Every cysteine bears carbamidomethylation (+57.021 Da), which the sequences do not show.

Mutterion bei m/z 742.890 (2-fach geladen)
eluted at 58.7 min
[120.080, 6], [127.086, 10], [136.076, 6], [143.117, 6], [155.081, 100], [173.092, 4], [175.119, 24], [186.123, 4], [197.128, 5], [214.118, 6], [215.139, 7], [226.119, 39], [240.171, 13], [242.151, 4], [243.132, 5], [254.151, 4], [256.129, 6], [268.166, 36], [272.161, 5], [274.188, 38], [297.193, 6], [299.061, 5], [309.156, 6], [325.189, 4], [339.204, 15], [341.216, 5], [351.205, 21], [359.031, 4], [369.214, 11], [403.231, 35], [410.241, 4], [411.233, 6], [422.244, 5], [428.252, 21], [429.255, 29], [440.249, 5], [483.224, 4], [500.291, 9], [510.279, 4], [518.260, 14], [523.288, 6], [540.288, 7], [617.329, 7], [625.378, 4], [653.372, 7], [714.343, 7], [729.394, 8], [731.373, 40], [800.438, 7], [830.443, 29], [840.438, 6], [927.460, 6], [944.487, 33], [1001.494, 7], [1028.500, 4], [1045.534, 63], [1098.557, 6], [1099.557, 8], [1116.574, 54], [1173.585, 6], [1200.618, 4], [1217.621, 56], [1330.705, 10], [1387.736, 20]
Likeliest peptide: PGLTATNVNVDEVR
Estimated confidence: 99%
Elemental formula: C62H105N19O23 | Theoretical neutral mass: 1483.7631 Da | Matched intensity: 74% | Bonds covered: 13 of 13 | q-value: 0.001 | Precursor neutral mass: 1483.765 Da
Peak labels: a2 127.086 | b2 155.081 | internal TA 173.092 | y1 175.119 | internal NV-CO 186.123 | internal LT-H2O 197.128 | internal NV 214.118 | internal LT 215.139 | a3 240.171 | internal GLT-H2O 254.151 | b3 268.166 | internal GLT 272.161 | y2 274.188 | b4-H2O 351.205 | b4 369.214 | y3 403.231 | b5-H2O 422.244 | b5 440.249 | y4 518.260 | b6-H2O 523.288 | y5 617.329 | y6-NH3 714.343 | y6 731.373 | y7 830.443 | y8-NH3 927.460 | y8 944.487 | y9-NH3 1028.500 | y9 1045.534 | y10-H2O 1098.557 | y10-NH3 1099.557 | y10 1116.574 | y11 1217.621 | y12 1330.705 | y13 1387.736

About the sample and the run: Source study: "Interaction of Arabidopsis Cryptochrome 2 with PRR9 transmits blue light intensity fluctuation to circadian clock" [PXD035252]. The sample was taken from Arabidopsis thaliana. Experimental condition: genotype: PRR9:PRR9-GFP transgenic; material: seedlings; treatment: blue light 40 µmol m-2 s-1; time: 5 h blue light from ZT0 (ZT5); medium: MS medium with 3% sucrose; extract: GFP-Trap immunoprecipitation of PRR9-GFP, on-bead trypsin digest. The proteins had been digested by trypsin. Spectra from Orbitrap Fusion Lumos, fragmentation method HCD.